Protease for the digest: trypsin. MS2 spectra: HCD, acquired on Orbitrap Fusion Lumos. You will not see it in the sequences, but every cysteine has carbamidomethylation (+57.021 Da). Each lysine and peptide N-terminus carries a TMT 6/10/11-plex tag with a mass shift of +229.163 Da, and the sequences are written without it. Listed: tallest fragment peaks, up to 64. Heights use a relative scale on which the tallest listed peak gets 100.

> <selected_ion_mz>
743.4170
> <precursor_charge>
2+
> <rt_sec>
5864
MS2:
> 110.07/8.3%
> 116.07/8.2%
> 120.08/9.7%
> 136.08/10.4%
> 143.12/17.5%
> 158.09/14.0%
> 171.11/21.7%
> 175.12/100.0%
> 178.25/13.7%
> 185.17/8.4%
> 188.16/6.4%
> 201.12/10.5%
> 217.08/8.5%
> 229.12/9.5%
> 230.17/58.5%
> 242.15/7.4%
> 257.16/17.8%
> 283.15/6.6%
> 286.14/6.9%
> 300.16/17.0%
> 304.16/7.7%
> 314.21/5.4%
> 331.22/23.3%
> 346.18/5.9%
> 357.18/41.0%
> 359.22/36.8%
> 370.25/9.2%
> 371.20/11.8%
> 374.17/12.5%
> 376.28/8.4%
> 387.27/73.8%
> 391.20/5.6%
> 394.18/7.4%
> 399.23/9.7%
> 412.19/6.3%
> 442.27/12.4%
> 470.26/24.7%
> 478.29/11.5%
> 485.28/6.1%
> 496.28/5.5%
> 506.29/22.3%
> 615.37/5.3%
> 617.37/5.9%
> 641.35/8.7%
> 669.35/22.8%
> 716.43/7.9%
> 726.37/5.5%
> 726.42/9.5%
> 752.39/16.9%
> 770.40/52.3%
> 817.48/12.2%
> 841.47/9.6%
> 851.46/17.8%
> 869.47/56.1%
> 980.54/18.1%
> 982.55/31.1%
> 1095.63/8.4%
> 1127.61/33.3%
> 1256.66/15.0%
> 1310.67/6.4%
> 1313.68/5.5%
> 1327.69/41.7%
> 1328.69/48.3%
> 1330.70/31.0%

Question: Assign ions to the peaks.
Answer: 175.12 [y1]; 304.16 [y2]; 391.20 [y3]; 617.37 [y5]; 716.43 [y6]; 817.48 [y7]; 980.54 [y8]; 1127.61 [y9]; 359.22 [b1]; 506.29 [b2]; 669.35 [b3]; 770.40 [b4]; 869.47 [b5]; 982.55 [b6]; 1095.63 [b7]; 158.09 [y1-NH3]; 374.17 [y3-NH3]; 752.39 [b4-H2O]; 851.46 [b5-H2O]; 331.22 [a1]; 478.29 [a2]; 641.35 [a3]; 841.47 [a5]; 201.12 [internal TV]; 217.08 [internal SE]; 314.21 [internal TVI]; 394.18 [internal FYT-H2O]; 412.19 [internal FYT]; 120.08 [Imm-F]; 136.08 [Imm-Y]; 230.17 [cleaved tag]

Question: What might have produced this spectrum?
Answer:
1. EFYTVIISER | 99%

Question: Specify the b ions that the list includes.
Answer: b1, b2, b3, b4, b5, b6 and b7.

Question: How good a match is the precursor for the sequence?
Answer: The calculated value is m/z 743.4112, and the resulting error is +7.8 ppm.

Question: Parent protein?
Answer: HipA-like C-terminal domain-containing protein (Dhaf_4948, B8G0K5), residues 271 to 280.

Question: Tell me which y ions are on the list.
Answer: y1, y2, y3, y5, y6, y7, y8 and y9.